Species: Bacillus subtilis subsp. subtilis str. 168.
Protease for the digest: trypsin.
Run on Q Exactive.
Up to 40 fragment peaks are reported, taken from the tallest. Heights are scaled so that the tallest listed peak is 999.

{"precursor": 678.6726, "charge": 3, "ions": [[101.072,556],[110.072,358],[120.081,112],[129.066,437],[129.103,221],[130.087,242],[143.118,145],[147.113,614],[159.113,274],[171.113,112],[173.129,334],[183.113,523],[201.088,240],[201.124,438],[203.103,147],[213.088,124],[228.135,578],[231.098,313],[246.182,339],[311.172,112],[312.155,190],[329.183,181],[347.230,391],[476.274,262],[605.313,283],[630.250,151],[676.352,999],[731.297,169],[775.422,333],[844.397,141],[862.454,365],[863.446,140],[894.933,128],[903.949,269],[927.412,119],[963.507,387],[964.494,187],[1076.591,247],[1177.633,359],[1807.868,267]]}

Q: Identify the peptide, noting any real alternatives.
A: GAVTEFDHTLTSVAEETVK (0.99)

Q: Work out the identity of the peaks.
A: a2 (101.07), imm. H (110.07), imm. F (120.08), b2 (129.07), y1-H2O (129.10), y1-NH3 (130.09), AV-CO internal (143.12), y1 (147.11), AV internal (171.11), VT-CO internal (173.13), VT-H2O internal (183.11), AE internal (201.09), VT internal (201.12), TE-CO internal (203.10), TE-H2O internal (213.09), b3 (228.14), TE internal (231.10), y2 (246.18), b4-H2O (311.17), b4 (329.18), y3 (347.23), y4 (476.27), y5 (605.31), y6 (676.35), y7 (775.42), b16^2 (844.40), y8 (862.45), y16^2 (903.95), y9 (963.51), y10 (1076.59), y11 (1177.63)

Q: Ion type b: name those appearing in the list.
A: b2, b3, b4 and b16.